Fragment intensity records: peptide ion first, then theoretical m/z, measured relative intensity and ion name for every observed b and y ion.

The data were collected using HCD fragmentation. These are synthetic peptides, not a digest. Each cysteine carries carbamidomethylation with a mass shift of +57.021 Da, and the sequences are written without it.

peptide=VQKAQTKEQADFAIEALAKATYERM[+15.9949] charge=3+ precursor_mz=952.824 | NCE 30
#1 786.345=100 "y6"
#2 914.440=88 "y7"
#3 228.134=82 "b2"
#4 723.373=71 "b13++"
#5 985.477=71 "y8"
#6 879.955=59 "b16++"
#7 427.266=53 "b4"
#8 715.308=41 "y5"
#9 779.915=35 "b14++"
#10 844.436=35 "b15++"
#11 1098.561=35 "y9"
#12 1298.641=35 "y11"
#13 555.325=29 "b5"
#14 936.497=29 "b17++"
#15 1169.598=29 "y10"
#16 1251.121=29 "y22++"
#17 457.724=24 "y7++"
#18 585.303=24 "y10++"
#19 649.824=24 "y11++"
#20 1151.573=24 "y20++"
#21 322.154=18 "y2"
#22 356.229=18 "b3"
#23 656.373=18 "b6"
#24 687.854=18 "b12++"
#25 784.468=18 "b7"
#26 815.419=18 "y14++"
#27 972.015=18 "b18++"
#28 1037.001=18 "y18++"
#29 1101.049=18 "y19++"
#30 166.053=12 "y1"
#31 493.242=12 "y8++"
#32 549.784=12 "y9++"
#33 614.320=12 "b11++"
#34 706.366=12 "y12++"
#35 913.510=12 "b8"
#36 1036.063=12 "b19++"
#37 1071.581=12 "b20++"
#38 1215.602=12 "y21++"
#39 1227.633=12 "b11"
#40 1315.168=12 "y23++"
#41 1411.725=12 "y12"
#42 451.197=6 "y3"
#43 614.260=6 "y4"
#44 1041.569=6 "b9"
#45 1112.606=6 "b10"
#46 1445.738=6 "b13"

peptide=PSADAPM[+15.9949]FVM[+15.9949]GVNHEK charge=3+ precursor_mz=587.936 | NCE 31
#1 830.383=100 "y7"
#2 660.807=84 "y11++"
#3 683.347=83 "y6"
#4 147.113=57 "y1"
#5 686.281=51 "b7"
#6 442.193=44 "b5"
#7 833.350=36 "b8"
#8 527.257=31 "y4"
#9 371.156=27 "b4"
#10 929.451=26 "y8"
#11 415.695=23 "y7++"
#12 696.326=18 "y12++"
#13 1076.519=18 "y9"
#14 185.092=17 "b2"
#15 413.214=17 "y3"
#16 539.246=14 "b6"
#17 626.326=12 "y5"
#18 465.229=11 "y8++"
#19 276.155=10 "y2"
#20 753.839=10 "y13++"
#21 256.129=9 "b3"
#22 932.418=9 "b9"
#23 342.177=8 "y6++"
#24 538.763=7 "y9++"
#25 612.281=6 "y10++"
#26 832.874=6 "y15++"

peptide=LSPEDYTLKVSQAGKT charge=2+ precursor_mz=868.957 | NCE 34
#1 768.899=100 "y14++"
#2 591.310=56 "y6"
#3 818.473=47 "y8"
#4 690.378=42 "y7"
#5 1032.605=39 "y10"
#6 305.182=33 "y3"
#7 931.557=33 "y9"
#8 376.219=32 "y4"
#9 248.160=31 "y2"
#10 1310.695=29 "y12"
#11 1195.668=26 "y11"
#12 201.123=18 "b2"
#13 1536.790=13 "y14"
#14 655.851=11 "y12++"
#15 812.415=11 "y15++"
#16 1439.738=11 "y13"
#17 120.066=10 "y1"
#18 504.278=9 "y5"
#19 598.338=8 "y11++"
#20 806.357=7 "b7"
#21 1146.604=7 "b10"
#22 1233.636=7 "b11"
#23 542.246=4 "b5"
#24 427.219=3 "b4"

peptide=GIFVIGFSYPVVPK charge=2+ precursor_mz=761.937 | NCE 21
#1 244.166=100 "y2"
#2 993.540=88 "y9"
#3 417.250=70 "b4"
#4 318.181=38 "b3"
#5 530.334=37 "b5"
#6 1106.625=37 "y10"
#7 789.451=24 "y7"
#8 539.355=23 "y5"
#9 936.519=23 "y8"
#10 1279.708=22 "b12"
#11 702.419=17 "y6"
#12 587.355=14 "b6"
#13 734.424=12 "b7"
#14 343.234=10 "y3"
#15 676.884=9 "y12++"
#16 821.456=8 "b8"
#17 1205.693=7 "y11"
#18 984.519=6 "b9"
#19 603.350=5 "y11++"
#20 553.816=4 "y10++"
#21 1180.640=3 "b11"
#22 147.113=2 "y1"
#23 171.113=2 "b2"
#24 1352.761=1 "y12"

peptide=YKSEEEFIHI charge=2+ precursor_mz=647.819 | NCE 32
#1 269.161=100 "y2"
#2 1003.473=51 "y8"
#3 292.166=29 "b2"
#4 566.288=21 "y9++"
#5 382.245=12 "y3"
#6 1026.478=9 "b8"
#7 379.198=7 "b3"
#8 529.313=7 "y4"
#9 787.398=7 "y6"
#10 913.394=7 "b7"
#11 916.441=7 "y7"
#12 582.272=5 "b9++"
#13 658.356=5 "y5"
#14 766.325=3 "b6"
#15 1131.568=3 "y9"
#16 132.102=2 "y1"
#17 508.240=2 "b4"
#18 637.283=2 "b5"

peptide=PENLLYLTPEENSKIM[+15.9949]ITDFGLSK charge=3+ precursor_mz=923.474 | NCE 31
#1 341.146=100 "b3"
#2 454.230=58 "b4"
#3 227.103=54 "b2"
#4 551.319=38 "y5"
#5 234.145=33 "y2"
#6 912.956=28 "y16++"
#7 567.314=24 "b5"
#8 963.480=24 "y17++"
#9 767.393=19 "y7"
#10 404.250=18 "y4"
#11 147.113=16 "y1"
#12 730.377=16 "b6"
#13 880.477=11 "y8"
#14 1027.513=10 "y9"
#15 347.229=8 "y3"
#16 666.346=8 "y6"
#17 1140.597=8 "y10"
#18 1101.554=6 "y19++"
#19 799.908=5 "y14++"
#20 1211.596=5 "b21++"
#21 1020.022=4 "y18++"
#22 1158.096=4 "y20++"

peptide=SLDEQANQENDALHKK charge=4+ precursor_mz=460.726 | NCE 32
#1 201.123=100 "b2"
#2 316.150=75 "b3"
#3 412.267=69 "y3"
#4 275.208=55 "y2"
#5 445.193=51 "b4"
#6 147.113=50 "y1"
#7 596.388=45 "y5"
#8 413.233=43 "y7++"
#9 711.415=39 "y6"
#10 825.458=39 "y7"
#11 525.351=38 "y4"
#12 598.805=33 "y10++"
#13 954.500=33 "y8"
#14 634.323=29 "y11++"
#15 477.754=21 "y8++"
#16 541.783=21 "y9++"
#17 298.698=18 "y5++"
#18 356.211=17 "y6++"
#19 644.289=13 "b6"
#20 263.179=5 "y4++"

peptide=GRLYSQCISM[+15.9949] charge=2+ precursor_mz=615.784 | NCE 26
#1 253.085=100 "y2"
#2 978.483=87 "b8"
#3 166.053=37 "y1"
#4 1065.515=34 "b9"
#5 865.398=28 "b7"
#6 705.368=19 "b6"
#7 490.277=13 "b4"
#8 526.200=10 "y4"
#9 366.169=9 "y3"
#10 433.203=9 "b7++"
#11 533.261=7 "b9++"
#12 577.309=6 "b5"
#13 489.745=3 "b8++"
#14 741.291=3 "y6"
#15 214.130=2 "b2"
#16 353.188=2 "b6++"
#17 654.259=2 "y5"
#18 327.214=1 "b3"

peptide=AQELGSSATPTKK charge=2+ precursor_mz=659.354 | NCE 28
#1 876.479=100 "y9"
#2 200.103=73 "b2"
#3 329.146=70 "b3"
#4 1118.605=59 "y11"
#5 989.563=54 "y10"
#6 473.308=38 "y4"
#7 559.806=33 "y11++"
#8 819.457=24 "y8"
#9 442.230=18 "b4"
#10 732.425=18 "y7"
#11 574.356=12 "y5"
#12 623.836=11 "y12++"
#13 645.393=11 "y6"
#14 147.113=7 "y1"
#15 845.400=7 "b9"
#16 495.285=5 "y10++"
#17 499.251=5 "b5"
#18 744.352=4 "b8"
#19 275.208=3 "y2"
#20 1171.595=3 "b12"
#21 586.283=2 "b6"
#22 673.315=2 "b7"
#23 438.743=1 "y9++"

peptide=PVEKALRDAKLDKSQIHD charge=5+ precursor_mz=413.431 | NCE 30
#1 455.261=100 "b8++"
#2 478.246=90 "y8++"
#3 385.544=80 "y10+++"
#4 271.104=69 "y2"
#5 599.278=46 "y5"
#6 421.704=45 "y7++"
#7 197.128=39 "b2"
#8 623.006=28 "y16+++"
#9 134.045=27 "y1"
#10 537.293=27 "y14+++"
#11 579.992=27 "y15+++"
#12 364.190=23 "y6++"
#13 384.188=21 "y3"
#14 727.373=15 "y6"
#15 361.865=14 "y9+++"
#16 542.293=14 "y9++"
#17 842.400=14 "y7"
#18 326.171=13 "b3"
#19 370.221=12 "b10+++"
#20 513.614=10 "y13+++"
#21 554.827=8 "b10++"
#22 577.812=7 "y10++"
#23 446.258=6 "b12+++"
#24 512.246=6 "y4"
#25 490.780=5 "b9++"
#26 263.155=4 "b5++"
#27 319.166=4 "y8+++"
#28 407.915=4 "b11+++"
#29 454.266=4 "b4"
#30 517.967=4 "b14+++"
#31 560.653=4 "b15+++"
#32 300.143=3 "y5++"
#33 303.843=3 "b8+++"
#34 488.956=3 "b13+++"
#35 598.348=3 "b16+++"
#36 668.883=3 "b12++"
#37 805.436=3 "y14++"
#38 955.484=3 "y8"
#39 475.920=2 "y12+++"
#40 776.446=2 "b14++"

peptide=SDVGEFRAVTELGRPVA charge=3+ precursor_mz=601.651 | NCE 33
#1 751.410=100 "y14++"
#2 800.944=34 "y15++"
#3 658.378=27 "y12++"
#4 203.066=21 "b2"
#5 499.299=19 "y5"
#6 612.383=14 "y6"
#7 842.473=12 "y8"
#8 722.899=11 "y13++"
#9 741.425=7 "y7"
#10 858.457=5 "y16++"
#11 286.176=4 "y3"
#12 302.135=4 "b3"
#13 862.405=4 "b8"
#14 584.844=3 "y11++"
#15 961.474=2 "b9"
#16 1191.564=2 "b11"
#17 359.156=1 "b4"
#18 1012.579=1 "y10"

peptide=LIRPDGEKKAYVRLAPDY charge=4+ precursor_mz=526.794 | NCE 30
#1 641.699=100 "b17+++"
#2 571.005=38 "b15+++"
#3 182.081=29 "y1"
#4 519.309=8 "b9++"
#5 554.827=5 "b10++"
#6 781.420=5 "b7"
#7 595.356=4 "b5"
#8 636.359=4 "b11++"
#9 909.515=4 "b8"
#10 394.161=3 "y3"
#11 297.108=2 "y2"
#12 547.326=2 "b14+++"
#13 603.356=2 "b16+++"
#14 652.378=2 "b6"
#15 227.175=1 "b2"
#16 383.277=1 "b3"
#17 509.632=1 "b13+++"
#18 856.004=1 "b15++"

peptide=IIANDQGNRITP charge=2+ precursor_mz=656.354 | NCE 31
#1 1085.533=100 "y10"
#2 227.175=66 "b2"
#3 116.071=45 "y1"
#4 1014.496=32 "y9"
#5 217.118=26 "y2"
#6 785.426=24 "y7"
#7 657.368=23 "y6"
#8 1196.638=22 "b11"
#9 982.506=20 "b9"
#10 900.453=19 "y8"
#11 491.757=13 "b9++"
#12 298.213=10 "b3"
#13 1095.591=9 "b10"
#14 600.346=8 "y5"

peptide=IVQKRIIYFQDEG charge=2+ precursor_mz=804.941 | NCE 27
#1 702.904=100 "b11++"
#2 851.583=68 "b7"
#3 767.425=49 "b12++"
#4 1014.646=47 "b8"
#5 1161.714=36 "b9"
#6 645.390=31 "b10++"
#7 448.167=24 "y4"
#8 595.236=19 "y5"
#9 213.160=17 "b2"
#10 758.299=16 "y6"
#11 698.865=14 "y11++"
#12 738.498=14 "b6"
#13 1396.722=14 "y11"
#14 1289.773=13 "b10"
#15 1140.568=11 "y9"
#16 320.109=9 "y3"
#17 625.414=9 "b5"
#18 748.399=9 "y12++"
#19 581.361=8 "b9++"
#20 1268.663=8 "y10"
#21 1404.800=8 "b11"
#22 341.218=7 "b3"
#23 205.082=4 "y2"
#24 507.827=4 "b8++"
#25 871.383=3 "y7"